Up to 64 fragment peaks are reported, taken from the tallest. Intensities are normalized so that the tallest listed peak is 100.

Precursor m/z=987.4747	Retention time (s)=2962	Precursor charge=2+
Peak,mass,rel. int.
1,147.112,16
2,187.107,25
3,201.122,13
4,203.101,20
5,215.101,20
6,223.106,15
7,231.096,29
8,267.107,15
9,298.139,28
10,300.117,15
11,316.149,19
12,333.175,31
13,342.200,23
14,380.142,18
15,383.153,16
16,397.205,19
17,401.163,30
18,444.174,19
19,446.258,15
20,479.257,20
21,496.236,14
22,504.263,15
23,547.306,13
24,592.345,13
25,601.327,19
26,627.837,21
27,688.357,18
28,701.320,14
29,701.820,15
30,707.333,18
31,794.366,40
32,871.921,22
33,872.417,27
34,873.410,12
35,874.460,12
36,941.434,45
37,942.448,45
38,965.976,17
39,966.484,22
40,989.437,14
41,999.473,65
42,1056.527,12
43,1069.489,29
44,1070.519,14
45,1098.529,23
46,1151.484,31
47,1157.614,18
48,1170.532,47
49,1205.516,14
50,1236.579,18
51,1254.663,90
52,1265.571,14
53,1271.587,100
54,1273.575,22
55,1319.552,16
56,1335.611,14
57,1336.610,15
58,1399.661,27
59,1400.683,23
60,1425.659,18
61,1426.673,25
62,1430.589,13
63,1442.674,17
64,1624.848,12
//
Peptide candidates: {"TESTLK[+43.0058]TTQFSC[+57.0215]TLGEK": 0.90}
Modified residues: carbamylation on K6 and carbamidomethylation on C12
Molecular formula: C82H136N22O32S
Calculated monoisotopic mass: 1972.9412 Da
Mass error: -3.2 ppm
Share of listed intensity explained: 37%
Backbone bonds with an ion: 12 of 16
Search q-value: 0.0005
Organism: Homo sapiens
Order not shown by the fragments: T1-E2, S3-L5, G15-E16
Peak annotations:
* 147.112 = y1+
* 333.175 = y3+
* 446.258 = y4+
* 547.306 = y5+
* 707.333 = y6+
* 794.366 = y7+
* 941.434 = y8+
* 1069.489 = y9+
* 1170.532 = y10+
* 1271.587 = y11+
* 1442.674 = y12+
* 872.417 = y15++
* 231.096 = b2+
* 316.149 = y3-NH3+
* 1425.659 = y12-NH3+
* 300.117 = b3-H2O+
* 401.163 = b4-H2O+
* 203.101 = a2+
* 1426.673 = y12-NH3+ 13C

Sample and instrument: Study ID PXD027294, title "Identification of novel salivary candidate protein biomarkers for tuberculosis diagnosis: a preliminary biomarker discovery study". The material is from Homo sapiens. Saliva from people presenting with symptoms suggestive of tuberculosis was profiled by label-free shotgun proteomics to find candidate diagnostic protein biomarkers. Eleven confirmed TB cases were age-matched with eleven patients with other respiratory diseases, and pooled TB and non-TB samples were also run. Conditions of this sample: material: saliva. Digestion of the proteins employed trypsin. Fragment spectra were generated by HCD and measured on Q Exactive.